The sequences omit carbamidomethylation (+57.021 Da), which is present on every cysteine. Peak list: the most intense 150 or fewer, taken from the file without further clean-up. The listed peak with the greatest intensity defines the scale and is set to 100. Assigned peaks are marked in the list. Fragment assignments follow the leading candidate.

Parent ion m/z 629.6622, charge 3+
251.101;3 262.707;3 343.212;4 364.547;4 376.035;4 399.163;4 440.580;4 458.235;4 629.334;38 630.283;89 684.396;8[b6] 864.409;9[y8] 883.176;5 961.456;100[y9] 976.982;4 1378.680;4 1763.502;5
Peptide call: VVKEEVIEPGSQSETQK
Probability: 60%
Alternative assignments: none found
Observed mass: 1885.965 Da

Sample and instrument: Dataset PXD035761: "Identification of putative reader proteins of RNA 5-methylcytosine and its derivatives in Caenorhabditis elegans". The material is from Caenorhabditis elegans. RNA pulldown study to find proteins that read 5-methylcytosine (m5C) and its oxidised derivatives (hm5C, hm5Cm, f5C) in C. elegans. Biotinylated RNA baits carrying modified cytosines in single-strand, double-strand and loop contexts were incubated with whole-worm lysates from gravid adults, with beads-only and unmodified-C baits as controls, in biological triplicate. Sample details: material: whole worm lysate, RNA bait pulldown; time: gravid adult; medium: NGM plates with E. coli HB101. Proteins were digested with trypsin. The instrument in this experiment was Q Exactive. Fragments with a clear isotope pattern were recalculated as singly charged ions.